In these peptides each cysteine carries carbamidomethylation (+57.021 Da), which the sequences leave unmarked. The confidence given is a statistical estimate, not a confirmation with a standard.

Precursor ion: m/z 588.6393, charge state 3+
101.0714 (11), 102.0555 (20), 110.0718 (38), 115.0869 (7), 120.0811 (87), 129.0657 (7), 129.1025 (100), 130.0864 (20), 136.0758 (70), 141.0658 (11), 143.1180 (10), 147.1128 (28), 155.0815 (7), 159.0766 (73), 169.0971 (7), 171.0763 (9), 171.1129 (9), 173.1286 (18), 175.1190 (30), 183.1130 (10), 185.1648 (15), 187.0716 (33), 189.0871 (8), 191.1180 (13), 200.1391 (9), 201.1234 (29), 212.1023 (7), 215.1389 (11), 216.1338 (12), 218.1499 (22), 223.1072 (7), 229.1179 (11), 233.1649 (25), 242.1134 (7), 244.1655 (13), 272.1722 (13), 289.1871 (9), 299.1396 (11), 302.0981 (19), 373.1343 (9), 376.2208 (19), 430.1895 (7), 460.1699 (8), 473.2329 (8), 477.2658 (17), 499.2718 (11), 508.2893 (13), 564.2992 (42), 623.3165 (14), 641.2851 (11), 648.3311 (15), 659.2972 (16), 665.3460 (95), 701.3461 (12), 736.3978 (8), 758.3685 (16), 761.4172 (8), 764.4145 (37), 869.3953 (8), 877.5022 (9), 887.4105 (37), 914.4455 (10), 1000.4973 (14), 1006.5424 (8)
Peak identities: {"Imm-E": 102.06, "y1-H2O": 129.10, "y1-NH3": 130.09, "int. AV-CO": 143.12, "y1": 147.11, "a2": 159.08, "int. TS-H2O": 171.08, "int. AV": 171.11, "b2": 187.07, "int. TS": 189.09, "y2-H2O": 200.14, "y2-NH3": 201.12, "int. SK": 216.13, "y2": 218.15, "int. VE": 229.12, "y3": 289.19, "b3": 302.10, "b4": 373.13, "y4": 376.22, "b5": 460.17, "y5": 477.27, "y6": 564.30, "b7-H2O": 641.29, "b7": 659.30, "y7": 665.35, "b8": 758.37, "y8": 764.41, "b9-H2O": 869.40, "y9": 877.50, "b9": 887.41, "b10": 1000.50, "y10": 1006.54}
Interpretation: DADASKAVEIVTSTSAAK
Confidence: high, 99%
Formula: C73H126N20O30
Calculated mass: 1762.8949 Da
Precursor error: +0.7 ppm
Backbone bonds with an ion: 15 of 17
Protein match: Zinc finger protein 638 (ZNF638, Q14966)
Organism: Homo sapiens
Order not fixed by the main ion series: D1-A2, K6-A7

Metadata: In terms of species, the sample is from Homo sapiens. enzyme=trypsin. Fragmentation was carried out by HCD.